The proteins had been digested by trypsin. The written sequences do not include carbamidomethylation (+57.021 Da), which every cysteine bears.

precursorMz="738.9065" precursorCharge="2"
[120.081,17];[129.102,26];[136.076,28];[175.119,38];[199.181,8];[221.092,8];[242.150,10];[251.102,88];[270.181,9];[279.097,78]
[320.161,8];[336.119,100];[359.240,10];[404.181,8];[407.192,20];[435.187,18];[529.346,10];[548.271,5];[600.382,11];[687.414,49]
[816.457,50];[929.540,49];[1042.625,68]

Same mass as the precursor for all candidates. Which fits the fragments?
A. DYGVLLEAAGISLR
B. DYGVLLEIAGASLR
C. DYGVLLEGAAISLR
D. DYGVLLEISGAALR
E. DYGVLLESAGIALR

(E)
Series b and y, matched ions: 9 for A, 9 for B, 9 for C, 10 for D and 12 for E.

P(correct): 99%
Peak labels: 175.119: y1 | 359.240: y3 | 529.346: y5 | 600.382: y6 | 687.414: y7 | 816.457: y8 | 929.540: y9 | 1042.625: y10 | 279.097: b2 | 336.119: b3 | 435.187: b4 | 548.271: b5 | 251.102: a2 | 407.192: a4 | 221.092: int. YG | 242.150: int. AGI | 270.181: int. GVL | 320.161: int. YGV | 136.076: Y immonium